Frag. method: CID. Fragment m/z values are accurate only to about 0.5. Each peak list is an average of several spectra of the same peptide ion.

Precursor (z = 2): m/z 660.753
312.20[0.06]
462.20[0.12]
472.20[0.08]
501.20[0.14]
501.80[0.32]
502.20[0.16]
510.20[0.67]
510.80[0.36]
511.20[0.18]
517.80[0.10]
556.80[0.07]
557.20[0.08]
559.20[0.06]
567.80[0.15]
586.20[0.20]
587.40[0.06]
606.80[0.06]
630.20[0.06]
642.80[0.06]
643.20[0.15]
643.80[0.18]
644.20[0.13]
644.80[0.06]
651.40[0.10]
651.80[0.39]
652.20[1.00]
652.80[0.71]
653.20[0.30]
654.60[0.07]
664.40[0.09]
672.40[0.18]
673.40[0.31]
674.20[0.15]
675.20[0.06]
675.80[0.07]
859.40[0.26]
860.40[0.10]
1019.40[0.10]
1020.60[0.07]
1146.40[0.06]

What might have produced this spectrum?
WDC[Carbamidomethyl]WSNC[Carbamidomethyl]HR, 0.99

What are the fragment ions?
312.20 (y(2) +HR), 472.20 (y(3) +C[Carbamidomethyl]), 586.20 (y(4) +N), 673.40 (y(5) +S), 859.40 (y(6) +W), 1019.40 (y(7) +C[Carbamidomethyl]), 510.20 (y(7)^2), 567.80 (y(8)^2 +D), 462.20 (b(3) +WDC[Carbamidomethyl]), 1146.40 (b(8)), 501.20 (y(7)-H2O^2), 630.20 (b(4)-H2O), 652.20 (precursor-H2O^2), 860.40 (y(6) iso1), 1020.60 (y(7) iso1)

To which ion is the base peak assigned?
Peak at m/z 652.20, assigned precursor-H2O^2: the whole peptide after loss of water.